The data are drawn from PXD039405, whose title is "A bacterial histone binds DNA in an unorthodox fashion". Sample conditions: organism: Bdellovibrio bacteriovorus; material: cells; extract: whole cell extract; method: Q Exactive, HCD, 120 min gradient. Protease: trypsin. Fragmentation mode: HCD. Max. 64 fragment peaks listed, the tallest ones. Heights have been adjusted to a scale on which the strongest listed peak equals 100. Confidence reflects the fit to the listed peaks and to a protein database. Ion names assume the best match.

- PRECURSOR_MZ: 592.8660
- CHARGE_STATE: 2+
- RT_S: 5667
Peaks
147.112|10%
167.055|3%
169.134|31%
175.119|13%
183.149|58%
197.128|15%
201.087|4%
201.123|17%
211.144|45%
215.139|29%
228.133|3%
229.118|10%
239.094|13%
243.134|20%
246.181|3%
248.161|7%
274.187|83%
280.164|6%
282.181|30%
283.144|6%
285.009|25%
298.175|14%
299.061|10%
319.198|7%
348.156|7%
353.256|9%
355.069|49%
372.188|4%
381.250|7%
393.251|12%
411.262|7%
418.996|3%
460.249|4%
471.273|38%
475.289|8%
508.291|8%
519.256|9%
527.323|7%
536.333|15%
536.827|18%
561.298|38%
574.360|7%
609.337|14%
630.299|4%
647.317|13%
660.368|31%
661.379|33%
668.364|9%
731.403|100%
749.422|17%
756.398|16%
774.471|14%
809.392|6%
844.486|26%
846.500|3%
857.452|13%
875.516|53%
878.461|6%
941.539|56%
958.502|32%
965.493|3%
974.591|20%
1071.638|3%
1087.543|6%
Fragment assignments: y(1) = 147.11 | a(2) = 183.15 | b(2) = 211.14 | internal-GVA = 228.13 | y(2) = 248.16 | internal-PVT-H2O = 280.16 | internal-PVT = 298.18 | y(3) = 319.20 | b(4)-H2O = 393.25 | b(4) = 411.26 | y(5) = 475.29 | y(11)-H2O 2+ = 527.32 | y(11) 2+ = 536.33 | y(6) = 574.36 | y(7) = 661.38 | y(8) = 774.47 | y(9) = 875.52 | y(10) = 974.59 | y(11) = 1071.64
Top hit: IPVTISVGVATK (99%)
Mods: none | Molecular formula: C54H97N13O16 | Precursor error: -0.1 ppm | Share of listed intensity explained: 28% | Backbone bonds with an ion: 10 of 11 | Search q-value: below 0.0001
Probable co-eluting peptide: LEPLAVTADVR, 2+, precursor 592.34. Ions: y(1) = 175.12 | b(2) = 243.13 | y(2) = 274.19 | y(4) = 460.25 | y(5) = 561.30 | y(6) = 660.37 | y(7) = 731.40 | y(8) = 844.49 | y(9) = 941.54